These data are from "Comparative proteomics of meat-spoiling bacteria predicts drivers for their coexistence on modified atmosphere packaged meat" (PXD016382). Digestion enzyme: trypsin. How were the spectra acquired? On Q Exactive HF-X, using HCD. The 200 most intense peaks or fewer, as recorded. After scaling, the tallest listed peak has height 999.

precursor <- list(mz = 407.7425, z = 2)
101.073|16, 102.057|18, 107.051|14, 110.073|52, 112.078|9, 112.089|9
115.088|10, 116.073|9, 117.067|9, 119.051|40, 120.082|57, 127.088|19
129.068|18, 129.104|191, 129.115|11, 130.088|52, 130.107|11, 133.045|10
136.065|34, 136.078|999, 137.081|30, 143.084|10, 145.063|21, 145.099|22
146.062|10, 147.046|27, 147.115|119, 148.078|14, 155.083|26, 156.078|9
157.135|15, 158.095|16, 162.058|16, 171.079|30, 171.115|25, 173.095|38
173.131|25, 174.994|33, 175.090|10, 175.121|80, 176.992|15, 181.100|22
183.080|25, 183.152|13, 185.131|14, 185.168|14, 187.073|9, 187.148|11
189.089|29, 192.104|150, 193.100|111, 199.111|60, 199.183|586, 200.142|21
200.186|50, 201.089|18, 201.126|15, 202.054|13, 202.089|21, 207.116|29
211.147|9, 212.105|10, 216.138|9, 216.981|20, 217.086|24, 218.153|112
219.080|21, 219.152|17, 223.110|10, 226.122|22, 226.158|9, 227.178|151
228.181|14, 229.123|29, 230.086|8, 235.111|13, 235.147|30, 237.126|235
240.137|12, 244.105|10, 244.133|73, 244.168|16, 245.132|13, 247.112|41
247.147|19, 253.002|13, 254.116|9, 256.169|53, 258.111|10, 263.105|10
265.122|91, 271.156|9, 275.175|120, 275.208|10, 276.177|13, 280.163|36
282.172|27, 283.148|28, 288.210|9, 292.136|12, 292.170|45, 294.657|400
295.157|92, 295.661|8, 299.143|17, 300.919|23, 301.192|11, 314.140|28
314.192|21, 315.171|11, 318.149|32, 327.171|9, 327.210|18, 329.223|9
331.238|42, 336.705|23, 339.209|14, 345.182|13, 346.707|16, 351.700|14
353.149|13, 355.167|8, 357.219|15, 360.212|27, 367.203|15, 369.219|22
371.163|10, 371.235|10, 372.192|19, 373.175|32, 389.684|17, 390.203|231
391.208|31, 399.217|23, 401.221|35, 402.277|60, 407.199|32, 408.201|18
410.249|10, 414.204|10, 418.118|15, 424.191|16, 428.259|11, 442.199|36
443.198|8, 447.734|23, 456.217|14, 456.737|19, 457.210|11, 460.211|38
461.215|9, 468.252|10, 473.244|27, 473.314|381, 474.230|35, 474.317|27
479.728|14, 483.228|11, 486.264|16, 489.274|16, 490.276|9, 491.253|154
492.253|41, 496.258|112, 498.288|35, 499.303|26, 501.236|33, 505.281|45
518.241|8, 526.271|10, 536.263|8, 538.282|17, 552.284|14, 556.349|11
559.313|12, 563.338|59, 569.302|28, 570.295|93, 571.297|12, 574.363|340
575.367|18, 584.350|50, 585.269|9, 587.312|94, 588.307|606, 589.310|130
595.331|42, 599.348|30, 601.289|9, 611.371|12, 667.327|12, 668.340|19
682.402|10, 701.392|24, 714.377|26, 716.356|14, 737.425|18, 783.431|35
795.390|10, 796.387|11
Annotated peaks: y1-H2O 129.104 | y1-NH3 130.088 | y1-H2O M+1 130.107 | y1 147.115 | a2 199.183 | y2-H2O 200.142 | a2 M+1 200.186 | y2-NH3 201.126 | y2 218.153 | b2 227.178 | b2 M+1 228.181 | y5-H2O^2+ 237.126 | y3 275.175 | y3 M+1 276.177 | y6^2+ 294.657 | y6^2+ M+1 295.157 | y6^2+ M+2 295.661 | internal PTN(deam) 314.140 | internal PTN(deam)G 371.163 | y4-H2O 372.192 | y4-NH3 373.175 | y4 390.203 | y4 M+1 391.208 | internal PTN(deam)GA 442.199 | internal PTN(deam)GA M+1 443.198 | y5-H2O 473.244 | y5-NH3 474.230 | y5 491.253 | y5 M+1 492.253 | y6-H2O 570.295 | y6-H2O M+1 571.297 | y6 588.307 | y6 M+1 589.310 | y7 701.392
Ranked matches:
1) ILPTN(deam)GAK, confident
Elemental formula: C36H63N9O12
Precursor error: +13.3 ppm
Matched intensity: 40%
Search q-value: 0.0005
Measured neutral mass: 813.470 Da
Order not fixed by the main ion series: none